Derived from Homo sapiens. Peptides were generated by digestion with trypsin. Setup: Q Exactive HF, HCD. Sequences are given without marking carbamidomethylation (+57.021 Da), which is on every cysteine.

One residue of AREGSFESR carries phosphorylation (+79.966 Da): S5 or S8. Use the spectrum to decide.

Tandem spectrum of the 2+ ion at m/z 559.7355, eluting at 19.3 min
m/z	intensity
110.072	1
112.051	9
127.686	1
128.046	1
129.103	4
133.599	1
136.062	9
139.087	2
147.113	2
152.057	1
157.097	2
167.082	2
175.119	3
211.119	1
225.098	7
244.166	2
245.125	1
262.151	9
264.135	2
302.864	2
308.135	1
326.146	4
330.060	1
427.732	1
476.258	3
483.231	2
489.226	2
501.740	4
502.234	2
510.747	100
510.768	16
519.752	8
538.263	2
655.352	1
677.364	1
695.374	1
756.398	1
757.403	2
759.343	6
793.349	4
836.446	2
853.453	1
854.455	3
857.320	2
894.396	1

The signal assigned to y2 at 262.151, y4 at 538.263 and b7 at 857.320 is compatible with S5 and not with S8. So it is S5: AREGS[+79.9663]FESR.

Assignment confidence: 0.99
Identified fragments: 175.119 (y1 +R), 262.151 (y2 +S), 538.263 (y4 +FE), 857.320 (b7), 245.125 (y2-NH3), 793.349 (y7-H3PO4), 211.119 (b2-NH3), 483.231 (b5-H3PO4), 759.343 (b7-H3PO4), 510.747 (prec-H3PO4++)